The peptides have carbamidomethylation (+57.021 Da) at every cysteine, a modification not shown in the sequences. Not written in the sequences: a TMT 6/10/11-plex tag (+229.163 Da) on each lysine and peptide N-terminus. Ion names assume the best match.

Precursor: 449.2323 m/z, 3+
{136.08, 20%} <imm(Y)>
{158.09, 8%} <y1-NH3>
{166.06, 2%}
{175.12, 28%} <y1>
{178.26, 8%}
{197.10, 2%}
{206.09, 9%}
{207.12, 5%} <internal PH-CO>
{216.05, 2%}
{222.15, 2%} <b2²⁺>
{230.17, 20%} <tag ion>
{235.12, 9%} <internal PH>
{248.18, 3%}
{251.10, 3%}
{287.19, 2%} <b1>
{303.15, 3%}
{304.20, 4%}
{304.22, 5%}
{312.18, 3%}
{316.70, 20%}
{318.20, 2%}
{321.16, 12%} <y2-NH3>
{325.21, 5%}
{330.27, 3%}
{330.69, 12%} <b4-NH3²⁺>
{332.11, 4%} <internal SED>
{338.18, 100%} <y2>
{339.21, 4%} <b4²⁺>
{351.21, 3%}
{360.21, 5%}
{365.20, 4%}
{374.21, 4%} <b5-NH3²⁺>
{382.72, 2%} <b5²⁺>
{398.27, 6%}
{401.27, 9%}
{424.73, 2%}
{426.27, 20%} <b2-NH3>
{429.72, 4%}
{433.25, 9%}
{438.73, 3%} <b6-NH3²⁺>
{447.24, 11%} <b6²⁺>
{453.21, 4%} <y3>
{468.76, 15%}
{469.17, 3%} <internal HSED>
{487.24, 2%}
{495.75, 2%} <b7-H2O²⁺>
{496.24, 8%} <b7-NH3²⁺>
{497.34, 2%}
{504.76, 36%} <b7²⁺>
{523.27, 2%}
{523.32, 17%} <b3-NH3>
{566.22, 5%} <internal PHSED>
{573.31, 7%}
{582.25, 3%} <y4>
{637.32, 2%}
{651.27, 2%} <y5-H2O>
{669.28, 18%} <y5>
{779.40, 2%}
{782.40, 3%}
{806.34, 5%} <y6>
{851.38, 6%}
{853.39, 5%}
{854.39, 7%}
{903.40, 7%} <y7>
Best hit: GRPHSEDYR
Posterior probability: 99%
Modified residues: only the fixed ones; Share of listed intensity explained: 69%; Cleavages seen: 8 of 8; Taxon: Cricetulus griseus; Precursor neutral mass: 1344.675 Da

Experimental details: Origin (species): Cricetulus griseus. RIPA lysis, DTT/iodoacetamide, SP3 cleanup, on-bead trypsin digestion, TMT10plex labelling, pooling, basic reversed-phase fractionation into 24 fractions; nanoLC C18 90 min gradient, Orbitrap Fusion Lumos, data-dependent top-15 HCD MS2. Experimental condition: tmt channels: CHO-K1-IgG cells, CHL-YN-IgG cells, lung tissue (triplicates); fraction: 12. The peptides come from proteins digested with trypsin. MS instrument: Orbitrap Fusion Lumos | fragmentation: HCD.